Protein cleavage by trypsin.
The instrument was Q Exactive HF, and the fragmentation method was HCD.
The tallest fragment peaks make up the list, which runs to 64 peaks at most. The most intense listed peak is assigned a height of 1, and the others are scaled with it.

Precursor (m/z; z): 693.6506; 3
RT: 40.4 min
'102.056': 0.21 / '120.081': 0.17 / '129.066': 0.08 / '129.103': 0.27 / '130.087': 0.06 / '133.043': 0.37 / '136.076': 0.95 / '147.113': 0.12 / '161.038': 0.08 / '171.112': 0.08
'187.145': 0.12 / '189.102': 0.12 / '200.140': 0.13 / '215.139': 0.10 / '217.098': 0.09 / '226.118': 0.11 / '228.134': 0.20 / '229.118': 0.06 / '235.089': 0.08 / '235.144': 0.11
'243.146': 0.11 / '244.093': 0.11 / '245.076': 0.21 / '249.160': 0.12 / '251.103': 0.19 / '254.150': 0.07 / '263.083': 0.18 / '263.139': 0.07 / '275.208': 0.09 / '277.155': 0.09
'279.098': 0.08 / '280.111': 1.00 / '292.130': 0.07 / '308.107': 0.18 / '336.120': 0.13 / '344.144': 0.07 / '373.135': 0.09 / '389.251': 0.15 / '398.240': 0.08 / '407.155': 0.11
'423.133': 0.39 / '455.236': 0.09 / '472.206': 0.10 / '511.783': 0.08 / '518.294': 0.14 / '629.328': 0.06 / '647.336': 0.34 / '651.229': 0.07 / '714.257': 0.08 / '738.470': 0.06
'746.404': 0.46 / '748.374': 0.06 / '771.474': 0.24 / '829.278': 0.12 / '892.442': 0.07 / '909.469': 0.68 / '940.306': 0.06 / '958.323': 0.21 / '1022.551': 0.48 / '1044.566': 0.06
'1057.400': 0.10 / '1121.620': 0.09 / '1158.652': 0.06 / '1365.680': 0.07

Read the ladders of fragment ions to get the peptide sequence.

With a charge of 3+, the precursor at m/z 693.6506 amounts to 2077.930 Da as a neutral molecule.

y ladder, read from the C-terminal end, beginning with water plus a proton (19.018):
y1 147.113: +128.095 = K
y2 275.208: +128.095 = K
y3 389.251: +114.043 = N
y4 518.294: +129.043 = E
y5 647.336: +129.042 = E
y6 746.404: +99.068 = V
y7 909.469: +163.065 = Y
y8 1022.551: +113.082 = L/I
y9 1121.620: +99.069 = V
y11 1365.680: +244.060 = a gap that could be D + E
Difference between MH+ and the last y ion: 713.26 = a gap, not read here

Here is the b series, read from the N-terminus and starting from a proton (1.007):
b2 308.107: +307.100 = a gap that could be C(+57.02) + F
b3 423.133: +115.026 = D
b? 714.257: +291.124 = a gap that could be Q + Y
b? 829.278: +115.021 = D
b? 958.323: +129.045 = E
b? 1057.400: +99.077 = V

These singly charged ions give only part of the sequence: [307.100]D[291.124]DEVLYVEENKK. L is written for L/I.

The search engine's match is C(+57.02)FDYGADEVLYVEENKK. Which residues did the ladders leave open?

The gap of 307.100 is C(+57.02)F, calculated 307.099.
The gap of 291.124 is YGA, calculated 291.122.
Calculated mass 2077.930 Da; observed 2077.930 Da.

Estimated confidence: confident
Peak identities:
* 280.111 = a2
* 136.076 = Imm-Y
* 909.469 = y7
* 1022.551 = y8
* 746.404 = y6
* 423.133 = b3
* 133.043 = a1
* 647.336 = y5
* 129.103 = y1-H2O
* 102.056 = Imm-E
* 245.076 = int. DE
* 958.323 = b8
* 251.103 = int. DY-CO
* 308.107 = b2
* 120.081 = Imm-F
* 389.251 = y3
* 518.294 = y4
* 336.120 = int. DYG
* 829.278 = b7
* 147.113 = y1
* 249.160 = int. LY-CO
* 243.146 = int. NK
* 407.155 = int. DYGA
* 244.093 = int. EN
* 235.144 = int. YV-CO
* 1057.400 = b9
* 472.206 = int. VEEN
* 373.135 = int. EEN
* 1121.620 = y9
* 455.236 = y7²⁺
* 275.208 = y2
* 277.155 = int. LY
* 511.783 = y8²⁺
* 129.066 = int. GA
* 279.098 = int. DY
* 714.257 = b6
* 344.144 = int. DEV
* 263.139 = int. YV
* 892.442 = y7-NH3
* 292.130 = int. YGA
* 1365.680 = y11
* 229.118 = int. EV
* 130.087 = y1-NH3
* 629.328 = y5-H2O
* 940.306 = b8-H2O